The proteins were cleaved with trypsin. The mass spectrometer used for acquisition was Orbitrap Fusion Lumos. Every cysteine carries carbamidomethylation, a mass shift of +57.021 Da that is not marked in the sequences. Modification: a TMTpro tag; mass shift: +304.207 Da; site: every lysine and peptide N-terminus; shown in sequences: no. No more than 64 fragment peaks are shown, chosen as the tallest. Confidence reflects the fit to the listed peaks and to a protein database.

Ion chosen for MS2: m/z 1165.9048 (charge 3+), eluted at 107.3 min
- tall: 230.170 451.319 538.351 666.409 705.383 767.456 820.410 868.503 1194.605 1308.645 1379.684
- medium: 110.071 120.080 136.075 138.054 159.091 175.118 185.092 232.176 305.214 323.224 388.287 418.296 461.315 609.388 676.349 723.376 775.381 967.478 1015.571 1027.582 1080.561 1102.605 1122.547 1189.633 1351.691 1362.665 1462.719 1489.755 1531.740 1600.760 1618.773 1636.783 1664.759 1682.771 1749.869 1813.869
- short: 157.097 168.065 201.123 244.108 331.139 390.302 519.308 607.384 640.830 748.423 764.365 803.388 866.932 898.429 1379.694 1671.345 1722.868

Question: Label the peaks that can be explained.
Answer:
b4 820.410
b8 1308.645
y2 538.351
y4 666.409
y1 451.319
y6 868.503
b7 1194.605
y5 767.456
b9 1379.684
b3 705.383
intact tag 305.214
y3 609.388
Imm-W 159.091
b12-CH4SO 1636.783
y9 1189.633
Imm-Y 136.075
b10-CH4SO 1462.719
b12-H2O 1682.771
y8 1102.605
Imm-F 120.080
b13-CH4SO 1749.869
b5 967.478
y7 1015.571
b9-NH3 1362.665
b1 461.315
a9 1351.691
b13 1813.869
b6 1080.561
b4-NH3 803.388
b13-H2O 2+ 898.429
int(GW) 244.108
int(SGW) 331.139
int(SL) 201.123

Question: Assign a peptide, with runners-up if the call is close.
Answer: REDDFLNNAM(+15.99)SSLYSGWSSFTTGASK, 99%

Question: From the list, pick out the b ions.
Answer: b1, b3, b4, b5, b6, b7, b8, b9 and b13.

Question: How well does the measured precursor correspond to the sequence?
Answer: theoretical_mz=1165.9043; error=+0.5 ppm.

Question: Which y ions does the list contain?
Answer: y1, y2, y3, y4, y5, y6, y7, y8 and y9.